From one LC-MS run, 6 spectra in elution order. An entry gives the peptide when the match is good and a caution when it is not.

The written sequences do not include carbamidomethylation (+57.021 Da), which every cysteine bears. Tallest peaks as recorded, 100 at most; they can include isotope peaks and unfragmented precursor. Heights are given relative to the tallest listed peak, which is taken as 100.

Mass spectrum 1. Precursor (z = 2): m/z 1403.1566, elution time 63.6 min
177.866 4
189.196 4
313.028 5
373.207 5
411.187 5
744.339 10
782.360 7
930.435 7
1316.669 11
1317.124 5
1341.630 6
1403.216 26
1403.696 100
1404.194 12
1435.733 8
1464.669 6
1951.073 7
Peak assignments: y(3) = 373.207; y(6) = 744.339; y(11) = 1341.630; b(3) = 411.187; b(7) = 782.360; b(14) = 1464.669
Possible identities:
  CLHSVGQPLTGQGEPVSQWPCNPEK, 60%
  something unlisted, 40%

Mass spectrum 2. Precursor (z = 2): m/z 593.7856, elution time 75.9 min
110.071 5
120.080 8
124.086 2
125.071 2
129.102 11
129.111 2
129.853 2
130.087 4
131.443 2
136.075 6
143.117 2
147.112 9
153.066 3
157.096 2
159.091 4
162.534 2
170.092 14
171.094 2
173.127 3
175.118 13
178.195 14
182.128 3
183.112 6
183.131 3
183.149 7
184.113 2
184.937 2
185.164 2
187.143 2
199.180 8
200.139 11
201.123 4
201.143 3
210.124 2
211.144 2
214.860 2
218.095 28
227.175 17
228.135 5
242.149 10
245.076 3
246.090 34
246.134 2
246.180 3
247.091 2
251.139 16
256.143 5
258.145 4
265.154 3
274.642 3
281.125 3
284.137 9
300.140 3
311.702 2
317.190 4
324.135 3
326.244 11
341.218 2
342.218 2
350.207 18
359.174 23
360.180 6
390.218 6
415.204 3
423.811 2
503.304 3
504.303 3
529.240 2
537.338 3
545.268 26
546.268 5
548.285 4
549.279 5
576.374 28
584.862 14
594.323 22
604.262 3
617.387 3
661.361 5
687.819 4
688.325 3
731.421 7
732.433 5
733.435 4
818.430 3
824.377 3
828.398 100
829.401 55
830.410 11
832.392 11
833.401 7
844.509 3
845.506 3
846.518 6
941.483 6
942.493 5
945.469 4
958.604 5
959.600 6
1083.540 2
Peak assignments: y(1) = 175.118; y(5) = 545.268; y(7) = 828.398; y(8) = 941.483; b(2) = 246.090; b(3) = 359.174; a(2) = 218.095; imm(W) = 159.091; b(2)+i = 247.091; b(3)+i = 360.180; y(5)+i = 546.268; y(7)+i = 829.401; y(7)+2i = 830.410; y(8)+i = 942.493
Possible identities:
  NMIPWPASDR, 90%

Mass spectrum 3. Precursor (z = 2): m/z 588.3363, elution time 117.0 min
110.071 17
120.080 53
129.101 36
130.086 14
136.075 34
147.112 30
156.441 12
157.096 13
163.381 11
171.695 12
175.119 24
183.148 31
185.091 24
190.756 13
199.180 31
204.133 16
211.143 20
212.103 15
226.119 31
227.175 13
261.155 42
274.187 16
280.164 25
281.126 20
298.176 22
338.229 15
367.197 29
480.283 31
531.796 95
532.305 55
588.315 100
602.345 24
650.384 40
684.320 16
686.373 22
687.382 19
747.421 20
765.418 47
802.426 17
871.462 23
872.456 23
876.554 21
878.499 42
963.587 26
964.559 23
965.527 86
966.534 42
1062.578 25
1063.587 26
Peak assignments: y(1) = 147.112; y(2) = 261.155; y(5) = 602.345; y(6) = 765.418; y(7) = 878.499; y(8) = 965.527; y(9) = 1062.578; y(9)^2 = 531.796; b(2) = 211.143; b(3) = 298.176; b(7) = 802.426; y(1)-18 = 129.101; y(1)-17 = 130.086; b(3)-18 = 280.164; a(2) = 183.148; int PS-28 = 157.096; int PS = 185.091; int LI-28 = 199.180; int LI = 227.175; imm(Y) = 136.075; y(8)+i = 966.534; y(9)+i = 1063.587
Possible identities:
  LPSLYDLINK, 99%
Likely interfering peptide: NPSLLGILYGK/2 at m/z 587.84, with y(2) = 204.133; b(2) = 212.103; y(3) = 367.197; y(4) = 480.283; y(6) = 650.384; y(8) = 876.554; y(9) = 963.587

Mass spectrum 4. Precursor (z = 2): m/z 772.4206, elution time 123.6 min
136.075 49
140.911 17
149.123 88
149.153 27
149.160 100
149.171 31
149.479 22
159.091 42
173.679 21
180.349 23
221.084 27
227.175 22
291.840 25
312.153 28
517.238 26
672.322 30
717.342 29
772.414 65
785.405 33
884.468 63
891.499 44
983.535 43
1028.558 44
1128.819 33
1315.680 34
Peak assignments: b(6) = 672.322; b(7) = 785.405; b(8) = 884.468; b(9) = 983.535; b(12) = 1315.680; p^2 = 772.414
Possible identities:
  VDAKEELVVQFGIP, 90%

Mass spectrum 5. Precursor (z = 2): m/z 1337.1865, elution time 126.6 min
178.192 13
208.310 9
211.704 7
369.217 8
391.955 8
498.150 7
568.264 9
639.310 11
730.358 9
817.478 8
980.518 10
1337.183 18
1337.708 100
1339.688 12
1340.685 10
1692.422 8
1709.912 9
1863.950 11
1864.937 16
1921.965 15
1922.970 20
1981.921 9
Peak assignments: y(8) = 980.518; y(11) = 1339.688; y(15) = 1709.912; y(17) = 1921.965; b(6) = 639.310; p^2 = 1337.183; y(11)+i = 1340.685; y(17)+i = 1922.970
Possible identities:
  SGAYLFLPDGNAKPYVYTTPPFVR, 60%
  something unlisted, 40%

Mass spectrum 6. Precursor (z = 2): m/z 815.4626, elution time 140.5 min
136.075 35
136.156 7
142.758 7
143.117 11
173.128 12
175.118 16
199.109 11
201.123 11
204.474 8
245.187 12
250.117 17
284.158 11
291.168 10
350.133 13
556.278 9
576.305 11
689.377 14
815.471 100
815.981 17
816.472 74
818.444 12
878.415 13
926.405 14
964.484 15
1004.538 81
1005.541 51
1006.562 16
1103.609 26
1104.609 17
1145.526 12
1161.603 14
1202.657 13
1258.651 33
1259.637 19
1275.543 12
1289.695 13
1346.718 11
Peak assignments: y(1) = 175.118; y(8) = 1004.538; y(9) = 1103.609; y(10) = 1202.657; y(11) = 1289.695; y(12) = 1346.718; a(2) = 143.117; imm(Y) = 136.075; y(8)+i = 1005.541; y(9)+i = 1104.609
Possible identities:
  LGLGSVVPVEYLLDR, 90%

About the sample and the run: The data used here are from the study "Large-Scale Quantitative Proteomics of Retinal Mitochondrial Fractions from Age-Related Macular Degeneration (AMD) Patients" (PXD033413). The sample material stems from Homo sapiens. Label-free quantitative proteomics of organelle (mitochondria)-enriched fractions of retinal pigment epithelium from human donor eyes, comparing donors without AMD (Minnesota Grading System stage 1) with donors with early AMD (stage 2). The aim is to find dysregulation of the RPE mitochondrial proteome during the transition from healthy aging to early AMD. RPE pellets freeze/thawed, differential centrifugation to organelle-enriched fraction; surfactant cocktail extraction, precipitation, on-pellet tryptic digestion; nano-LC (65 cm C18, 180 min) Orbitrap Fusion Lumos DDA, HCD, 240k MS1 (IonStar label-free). The protease used was trypsin. The instrument in this experiment was Orbitrap Fusion Lumos.